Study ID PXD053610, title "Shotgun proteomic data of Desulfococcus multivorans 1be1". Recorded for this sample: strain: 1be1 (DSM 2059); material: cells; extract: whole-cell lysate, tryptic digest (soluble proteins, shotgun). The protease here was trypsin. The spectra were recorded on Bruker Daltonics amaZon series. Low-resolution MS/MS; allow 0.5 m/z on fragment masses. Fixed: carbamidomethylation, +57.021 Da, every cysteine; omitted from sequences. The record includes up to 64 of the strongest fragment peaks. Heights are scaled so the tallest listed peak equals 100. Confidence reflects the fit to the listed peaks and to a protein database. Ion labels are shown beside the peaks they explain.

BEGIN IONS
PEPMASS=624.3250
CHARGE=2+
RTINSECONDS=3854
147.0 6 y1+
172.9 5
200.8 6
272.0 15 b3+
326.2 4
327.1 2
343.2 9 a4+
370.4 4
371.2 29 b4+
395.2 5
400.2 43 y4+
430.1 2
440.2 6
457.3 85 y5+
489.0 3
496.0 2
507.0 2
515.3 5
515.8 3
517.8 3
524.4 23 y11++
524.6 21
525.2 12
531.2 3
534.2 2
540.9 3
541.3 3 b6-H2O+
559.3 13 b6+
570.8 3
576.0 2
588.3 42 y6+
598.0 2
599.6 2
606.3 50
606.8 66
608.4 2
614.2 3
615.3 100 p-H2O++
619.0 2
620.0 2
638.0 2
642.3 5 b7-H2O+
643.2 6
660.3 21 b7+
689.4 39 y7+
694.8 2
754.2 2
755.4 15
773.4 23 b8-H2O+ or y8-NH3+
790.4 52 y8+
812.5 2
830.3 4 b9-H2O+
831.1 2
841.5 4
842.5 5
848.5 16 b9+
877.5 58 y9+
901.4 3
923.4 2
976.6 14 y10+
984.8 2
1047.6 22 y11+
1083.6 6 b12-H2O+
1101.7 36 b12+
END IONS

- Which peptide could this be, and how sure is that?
  SIAVSTTMGPGVK (99%)